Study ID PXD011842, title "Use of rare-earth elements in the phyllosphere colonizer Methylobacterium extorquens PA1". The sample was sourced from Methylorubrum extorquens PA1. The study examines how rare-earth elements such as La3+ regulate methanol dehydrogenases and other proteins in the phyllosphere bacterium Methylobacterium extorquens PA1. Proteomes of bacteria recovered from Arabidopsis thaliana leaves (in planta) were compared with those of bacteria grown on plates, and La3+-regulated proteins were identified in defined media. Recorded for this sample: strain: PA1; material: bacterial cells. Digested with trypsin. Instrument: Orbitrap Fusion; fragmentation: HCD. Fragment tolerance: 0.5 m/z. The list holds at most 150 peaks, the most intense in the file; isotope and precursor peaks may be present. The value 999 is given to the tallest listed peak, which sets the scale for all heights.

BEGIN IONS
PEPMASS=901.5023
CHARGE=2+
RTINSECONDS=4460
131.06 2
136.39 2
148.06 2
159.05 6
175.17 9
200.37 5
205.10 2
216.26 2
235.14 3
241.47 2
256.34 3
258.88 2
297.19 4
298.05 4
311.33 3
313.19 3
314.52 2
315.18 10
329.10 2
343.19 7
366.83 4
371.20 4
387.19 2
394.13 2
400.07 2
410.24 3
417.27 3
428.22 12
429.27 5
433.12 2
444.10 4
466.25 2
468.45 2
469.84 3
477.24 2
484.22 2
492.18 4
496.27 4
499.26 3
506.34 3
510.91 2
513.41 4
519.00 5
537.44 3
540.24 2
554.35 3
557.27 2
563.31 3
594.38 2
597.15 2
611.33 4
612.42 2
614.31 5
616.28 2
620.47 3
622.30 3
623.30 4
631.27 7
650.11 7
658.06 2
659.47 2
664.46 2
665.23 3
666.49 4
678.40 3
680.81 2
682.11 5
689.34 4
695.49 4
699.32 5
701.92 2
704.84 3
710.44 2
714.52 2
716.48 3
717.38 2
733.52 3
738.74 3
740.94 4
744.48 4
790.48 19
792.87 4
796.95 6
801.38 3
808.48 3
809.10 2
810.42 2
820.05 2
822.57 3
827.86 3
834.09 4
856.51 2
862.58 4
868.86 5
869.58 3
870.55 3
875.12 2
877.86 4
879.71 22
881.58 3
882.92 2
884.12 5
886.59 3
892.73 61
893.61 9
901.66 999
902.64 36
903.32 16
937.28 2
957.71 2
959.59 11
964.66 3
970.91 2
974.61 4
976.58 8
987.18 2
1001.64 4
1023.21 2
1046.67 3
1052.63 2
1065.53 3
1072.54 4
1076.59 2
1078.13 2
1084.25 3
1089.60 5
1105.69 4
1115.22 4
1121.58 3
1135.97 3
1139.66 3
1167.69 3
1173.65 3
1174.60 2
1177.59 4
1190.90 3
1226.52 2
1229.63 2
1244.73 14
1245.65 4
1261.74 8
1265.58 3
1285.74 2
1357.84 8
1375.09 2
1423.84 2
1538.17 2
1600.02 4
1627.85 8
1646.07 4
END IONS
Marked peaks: y1 at 175.17; b3-H2O at 297.19; b3 at 315.18; b4-H2O at 410.24; b4 at 428.22; b4 isotope at 429.27; a5 at 513.41; b6-H2O at 594.38; b6 at 612.42; y11 2+ at 631.27; b7-H2O at 695.49; y6 at 790.48; b8-H2O at 808.48; p-H2O 2+ at 892.73; y8-NH3 at 959.59; y8 at 976.58; y9 at 1089.60; y10-NH3 at 1173.65; y10-NH3 isotope at 1174.60; y11-NH3 at 1244.73; y11-NH3 isotope at 1245.65; y11 at 1261.74; y12-NH3 at 1357.84; b15 at 1627.85
ID: LSNLIATIGENMTLRR (0.99)
Chemical formula: C76H136N24O24S | Mass error: +1.1 ppm | Explained intensity: 13% | Bond coverage: 8 of 15 | From protein: Elongation factor Ts (tsf, A9W4G4) | Organism: Methylorubrum extorquens | Neutral mass: 1800.990 Da